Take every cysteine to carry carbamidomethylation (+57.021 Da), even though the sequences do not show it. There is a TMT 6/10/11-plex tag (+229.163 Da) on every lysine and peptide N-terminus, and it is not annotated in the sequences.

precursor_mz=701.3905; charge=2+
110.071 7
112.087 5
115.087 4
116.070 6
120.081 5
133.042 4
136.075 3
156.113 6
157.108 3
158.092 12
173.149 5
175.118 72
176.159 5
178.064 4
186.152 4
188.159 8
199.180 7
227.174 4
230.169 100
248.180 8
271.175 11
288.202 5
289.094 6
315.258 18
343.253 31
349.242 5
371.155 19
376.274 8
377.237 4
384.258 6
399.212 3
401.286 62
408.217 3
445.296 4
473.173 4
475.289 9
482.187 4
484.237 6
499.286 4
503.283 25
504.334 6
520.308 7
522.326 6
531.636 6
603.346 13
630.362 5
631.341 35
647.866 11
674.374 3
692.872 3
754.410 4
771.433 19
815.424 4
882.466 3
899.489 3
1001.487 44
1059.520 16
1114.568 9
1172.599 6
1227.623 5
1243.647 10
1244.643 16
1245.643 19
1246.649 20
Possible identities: {"LCQPSADLIR": 0.99}
Mods: only the fixed ones | Chemical formula: C57[13C]4H105N16[15N]O18S | Explained intensity: 72% | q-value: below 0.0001 | Taxon: Mus musculus | Neutral mass: 1400.766 Da | Residues the ladder does not order: A6-D7
Annotation:
- imm R-NH3, 112.09
- imm C(cam), 133.04
- y1-H2O, 157.11
- y1-NH3, 158.09
- y1, 175.12
- LI-CO internal, 199.18
- LI internal, 227.17
- intact tag, 230.17
- y2-NH3, 271.18
- y2, 288.20
- CQ internal, 289.09
- a1, 315.26
- b1, 343.25
- PSAD internal, 371.16
- y3-NH3, 384.26
- y3, 401.29
- a2, 475.29
- PSADL internal, 484.24
- y4-NH3, 499.29
- b2, 503.28
- a3, 603.35
- b3, 631.34
- y6, 674.37
- parent-NH3^2, 692.87
- y7-NH3, 754.41
- y7, 771.43
- b5, 815.42
- y8-NH3, 882.47
- y8, 899.49
- b7, 1001.49
- y9, 1059.52
- b8, 1114.57

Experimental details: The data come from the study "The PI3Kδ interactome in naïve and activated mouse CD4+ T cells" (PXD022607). Source species: Mus musculus. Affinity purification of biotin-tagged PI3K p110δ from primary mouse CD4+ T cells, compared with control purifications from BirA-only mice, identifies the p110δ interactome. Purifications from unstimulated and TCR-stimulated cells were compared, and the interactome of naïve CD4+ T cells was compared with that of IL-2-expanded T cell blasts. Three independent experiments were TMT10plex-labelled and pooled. Protease used: trypsin. The instrument was Q Exactive Plus, and the fragmentation method was HCD.